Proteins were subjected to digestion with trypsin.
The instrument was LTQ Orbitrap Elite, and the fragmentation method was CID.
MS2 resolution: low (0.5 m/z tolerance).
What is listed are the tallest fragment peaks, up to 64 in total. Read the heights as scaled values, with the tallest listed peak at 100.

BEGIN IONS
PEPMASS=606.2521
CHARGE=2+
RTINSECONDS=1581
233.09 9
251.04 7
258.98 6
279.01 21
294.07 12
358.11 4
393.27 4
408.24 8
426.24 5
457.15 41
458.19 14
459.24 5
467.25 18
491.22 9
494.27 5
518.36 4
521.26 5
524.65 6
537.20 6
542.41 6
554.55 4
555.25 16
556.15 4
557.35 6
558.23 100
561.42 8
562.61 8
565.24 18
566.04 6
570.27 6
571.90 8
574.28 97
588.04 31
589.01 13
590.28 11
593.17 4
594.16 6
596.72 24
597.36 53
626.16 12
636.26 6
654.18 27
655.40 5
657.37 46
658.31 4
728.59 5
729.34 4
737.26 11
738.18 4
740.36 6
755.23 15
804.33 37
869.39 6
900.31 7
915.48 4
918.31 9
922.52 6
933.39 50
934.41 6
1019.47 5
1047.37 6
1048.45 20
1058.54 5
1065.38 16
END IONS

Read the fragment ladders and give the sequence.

Precursor neutral mass is 1210.490 Da (m/z 606.2521, charge state 2+).

We read the y series from the C-terminus, starting from water plus a proton (19.018):
y2 294.07: +275.05 = a mass that would fit F + K/Q, or K/Q + M(+15.99)
y3 457.15: +163.08 = Y
y4 558.23: +101.08 = T
y5 657.37: +99.14 = V
y6 804.33: +146.96 = tentatively F, or M(+15.99)
y7 933.39: +129.06 = E
y8 1048.45: +115.06 = D
The gap from the last y ion to the whole peptide (MH+) is 163.05, which corresponds to Y

Reading the b ions from the N-terminus, with a proton (1.007) as the start:
b2 279.01: +278.00 = a mass that would fit D + Y, or F + M, or M + M(+15.99)
b3 408.24: +129.23 = E
b4 555.25: +147.01 = tentatively F, or M(+15.99)
b5 654.18: +98.93 = V
b6 755.23: +101.05 = T
b7 918.31: +163.08 = Y
b8 1065.38: +147.07 = tentatively F, or M(+15.99)
Remainder from the last b ion to MH+ minus water: 128.11 = K/Q

Partial sequence: YDE<gap 147.01>VTY<gap 147.07>(K/Q).

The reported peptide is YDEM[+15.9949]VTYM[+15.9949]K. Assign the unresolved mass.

M[+15.9949] accounts for the 147.01 gap (calc. 147.035).
M[+15.9949] accounts for the 147.07 gap (calc. 147.035).
Peptide mass: 1210.489 Da (calculated).

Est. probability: 0.99
Annotated peaks: {"y2": 294.07, "y3": 457.15, "y4": 558.23, "y5": 657.37, "y6": 804.33, "y7": 933.39, "y7^2": 467.25, "y8": 1048.45, "y8^2": 524.65, "b2": 279.01, "b3": 408.24, "b4": 555.25, "b5": 654.18, "b6": 755.23, "b7": 918.31, "b8": 1065.38, "b4-H2O": 537.20, "b5-H2O": 636.26, "b6-H2O": 737.26, "b7-H2O": 900.31, "b8-H2O": 1047.37, "a2": 251.04, "prec-H2O^2": 597.36, "y3 isotope": 458.19, "b4 isotope": 556.15, "y5 isotope": 658.31, "b6-H2O isotope": 738.18, "y7 isotope": 934.41}